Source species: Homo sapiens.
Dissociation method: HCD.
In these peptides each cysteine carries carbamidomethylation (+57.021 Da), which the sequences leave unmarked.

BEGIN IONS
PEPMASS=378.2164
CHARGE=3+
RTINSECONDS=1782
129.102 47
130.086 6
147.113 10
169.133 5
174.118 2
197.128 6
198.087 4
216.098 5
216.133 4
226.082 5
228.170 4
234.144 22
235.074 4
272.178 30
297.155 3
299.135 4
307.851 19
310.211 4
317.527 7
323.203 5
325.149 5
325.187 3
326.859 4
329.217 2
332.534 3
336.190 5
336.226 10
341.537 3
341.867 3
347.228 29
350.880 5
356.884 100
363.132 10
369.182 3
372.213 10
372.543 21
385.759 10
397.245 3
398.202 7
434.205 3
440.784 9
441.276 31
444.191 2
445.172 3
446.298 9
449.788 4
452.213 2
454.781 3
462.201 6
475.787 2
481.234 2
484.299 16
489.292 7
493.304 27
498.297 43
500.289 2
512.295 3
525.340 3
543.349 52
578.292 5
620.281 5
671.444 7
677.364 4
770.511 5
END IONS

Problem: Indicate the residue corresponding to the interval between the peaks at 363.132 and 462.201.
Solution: The gap is 99.069, which matches valine (V), residue mass 99.068.

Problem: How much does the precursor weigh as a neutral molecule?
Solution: 1131.627 Da, obtained as 3 × (m/z − 1.00728).

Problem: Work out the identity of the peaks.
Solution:
y_1-H2O: 129.102
y_1-NH3: 130.086
y_1: 147.113
internal PV-CO: 169.133
y_3++: 174.118
internal PV: 197.128
internal SQ-H2O: 198.087
internal SQ: 216.098
y_2-H2O: 216.133
internal VK: 228.170
y_2: 234.144
b_2: 235.074
y_5++: 272.178
b_3-CH4SO: 299.135
internal PVL: 310.211
y_3-H2O: 329.217
y_6++: 336.226
y_3: 347.228
prec-CH4SO+++: 356.884
b_3: 363.132
prec-H2O+++: 372.213
prec-NH3+++: 372.543
y_7++: 385.759
internal PVLS: 397.245
b_4-CH4SO: 398.202
a_4: 434.205
y_8-H2O++: 440.784
y_8-NH3++: 441.276
b_4-H2O: 444.191
b_4-NH3: 445.172
y_4: 446.298
y_8++: 449.788
b_4: 462.201
y_9-H2O++: 484.299
y_9++: 493.304
y_5-H2O: 525.340
y_5: 543.349
y_6: 671.444
y_7: 770.511

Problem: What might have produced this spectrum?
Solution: M(ox)SQVKPVLSK
Confidence: 99%

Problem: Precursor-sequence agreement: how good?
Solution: Referenced to the computed m/z of 378.2180, the error is -4.2 ppm.

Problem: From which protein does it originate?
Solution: C-Jun-amino-terminal kinase-interacting protein 3 (MAPK8IP3, Q9UPT6), residues 1311 to 1320.

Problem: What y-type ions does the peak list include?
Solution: y1, y2, y3, y4, y5, y6, y7, y8 and y9.

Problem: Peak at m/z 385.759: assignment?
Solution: mz=385.759; ion=y_7++; description=the last 7 residues (VKPVLSK), charge 2+